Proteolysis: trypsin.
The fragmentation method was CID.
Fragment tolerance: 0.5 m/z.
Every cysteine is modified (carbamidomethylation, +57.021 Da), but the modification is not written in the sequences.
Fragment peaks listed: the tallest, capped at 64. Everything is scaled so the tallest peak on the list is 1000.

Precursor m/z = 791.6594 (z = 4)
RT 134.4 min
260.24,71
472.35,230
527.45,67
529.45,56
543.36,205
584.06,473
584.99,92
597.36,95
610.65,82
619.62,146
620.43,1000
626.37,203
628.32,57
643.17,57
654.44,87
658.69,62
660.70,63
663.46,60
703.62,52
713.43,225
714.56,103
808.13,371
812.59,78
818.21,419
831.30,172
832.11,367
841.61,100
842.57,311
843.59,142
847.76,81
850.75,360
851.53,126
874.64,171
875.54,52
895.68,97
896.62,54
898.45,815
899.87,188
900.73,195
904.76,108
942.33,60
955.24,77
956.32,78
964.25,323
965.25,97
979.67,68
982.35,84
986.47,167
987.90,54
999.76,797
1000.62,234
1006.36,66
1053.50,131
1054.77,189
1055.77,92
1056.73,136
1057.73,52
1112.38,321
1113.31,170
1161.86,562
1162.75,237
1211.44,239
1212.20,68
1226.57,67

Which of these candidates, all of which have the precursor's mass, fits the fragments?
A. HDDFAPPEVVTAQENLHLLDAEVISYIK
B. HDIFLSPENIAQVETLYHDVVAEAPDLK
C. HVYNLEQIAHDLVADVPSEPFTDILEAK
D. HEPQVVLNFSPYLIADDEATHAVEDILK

The peptide is HDIFLSPENIAQVETLYHDVVAEAPDLK (B).

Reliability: 99%
Peak annotations: 260.24 (y2+) | 472.35 (y4+) | 527.45 (b9++) | 543.36 (y5+) | 584.06 (b10++) | 597.36 (y11++) | 619.62 (b11++) | 626.37 (b5+) | 643.17 (y17+++) | 654.44 (y6-H2O+) | 713.43 (b6+) | 714.56 (b6+ M+1) | 808.13 (b21+++) | 818.21 (y22+++) | 841.61 (y15-H2O++) | 842.57 (y8+) | 843.59 (y8+ M+1) | 850.75 (y15++) | 874.64 (b23+++) | 895.68 (b16-H2O++) | 898.45 (b24+++) | 899.87 (y16++) | 904.76 (b16++) | 955.24 (y17-H2O++) | 964.25 (y17++) | 986.47 (b17++) | 999.76 (y18++) | 1053.50 (b9+) | 1054.77 (b18++) | 1112.38 (b19++) | 1161.86 (b20++) | 1211.44 (b21++)